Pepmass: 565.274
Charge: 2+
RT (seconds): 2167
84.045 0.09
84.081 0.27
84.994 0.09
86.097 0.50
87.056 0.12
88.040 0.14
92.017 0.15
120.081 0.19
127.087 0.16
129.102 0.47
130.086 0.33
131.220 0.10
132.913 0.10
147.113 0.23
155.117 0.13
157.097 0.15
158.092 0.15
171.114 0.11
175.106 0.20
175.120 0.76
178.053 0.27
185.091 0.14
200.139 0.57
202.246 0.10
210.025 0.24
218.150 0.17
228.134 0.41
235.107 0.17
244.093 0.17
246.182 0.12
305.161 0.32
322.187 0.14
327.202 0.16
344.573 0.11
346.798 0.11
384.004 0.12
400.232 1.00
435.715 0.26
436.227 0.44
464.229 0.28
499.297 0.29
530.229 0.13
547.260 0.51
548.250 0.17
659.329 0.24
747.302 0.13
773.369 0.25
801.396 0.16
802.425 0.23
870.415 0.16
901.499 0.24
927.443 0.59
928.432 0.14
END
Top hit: TTGPNC[+57.0215]VPQR (99%)
Mods: carbamidomethylation on C6; Molecular formula: C45H76N16O16S; Explained intensity: 35%; Cleavages seen: 7 of 9; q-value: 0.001
Assignments: 400.232 is y3 | 175.120 is y1 | 927.443 is y8 | 499.297 is y4 | 464.229 is y8++ | 435.715 is y7++ | 773.369 is y6 | 659.329 is y5 | 175.106 is a2 | 870.415 is y7 | 158.092 is y1-NH3 | 185.091 is b2-H2O | 87.056 is immonium N | 84.045 is immonium Q-NH3

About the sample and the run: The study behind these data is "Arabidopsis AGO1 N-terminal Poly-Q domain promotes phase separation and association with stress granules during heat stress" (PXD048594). Sampled organism(s): Arabidopsis thaliana. Protease used: trypsin. Which instrument? Q Exactive Plus.